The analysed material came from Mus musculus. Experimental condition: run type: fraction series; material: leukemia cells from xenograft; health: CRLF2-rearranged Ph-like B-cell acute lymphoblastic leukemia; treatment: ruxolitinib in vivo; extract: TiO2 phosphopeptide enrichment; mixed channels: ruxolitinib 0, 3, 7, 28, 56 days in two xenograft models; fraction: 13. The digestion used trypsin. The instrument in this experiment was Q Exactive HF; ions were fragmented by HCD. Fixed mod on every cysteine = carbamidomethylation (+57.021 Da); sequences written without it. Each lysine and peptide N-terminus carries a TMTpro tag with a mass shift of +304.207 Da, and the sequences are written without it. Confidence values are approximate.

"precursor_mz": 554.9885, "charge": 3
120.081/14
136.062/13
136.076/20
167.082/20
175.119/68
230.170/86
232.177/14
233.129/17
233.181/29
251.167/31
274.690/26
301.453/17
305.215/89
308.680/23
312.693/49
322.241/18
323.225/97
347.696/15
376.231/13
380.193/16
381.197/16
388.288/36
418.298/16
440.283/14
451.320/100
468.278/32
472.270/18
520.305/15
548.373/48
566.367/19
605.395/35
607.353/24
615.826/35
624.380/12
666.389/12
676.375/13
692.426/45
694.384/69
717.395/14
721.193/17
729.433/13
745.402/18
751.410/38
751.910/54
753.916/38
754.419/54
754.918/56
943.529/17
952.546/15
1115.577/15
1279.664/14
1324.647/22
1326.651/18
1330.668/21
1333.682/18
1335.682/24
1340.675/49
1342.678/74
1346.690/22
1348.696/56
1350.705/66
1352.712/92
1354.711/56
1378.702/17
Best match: YRSPYSGPK
Conf.: 99%
PTMs: only the fixed ones | Monoisotopic mass: 1661.9386 Da | Precursor error: +3.0 ppm | Share of listed intensity explained: 29% | Bond coverage: 7 of 8 | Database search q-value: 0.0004 | From protein: RNA-binding protein 39 (Rbm39, Q8VH51) | Order not shown by the fragments: P4-Y5
Fragment assignments: 136.076: imm. Y | 274.690: y2²⁺ | 305.215: intact tag | 312.693: b2²⁺ | 347.696: b3-NH3²⁺ | 440.283: a1 | 451.320: y1 | 468.278: b1 | 548.373: y2 | 605.395: y3 | 607.353: b2-NH3 | 624.380: b2 | 692.426: y4 | 694.384: b3-NH3 | 952.546: y6 | 1115.577: b7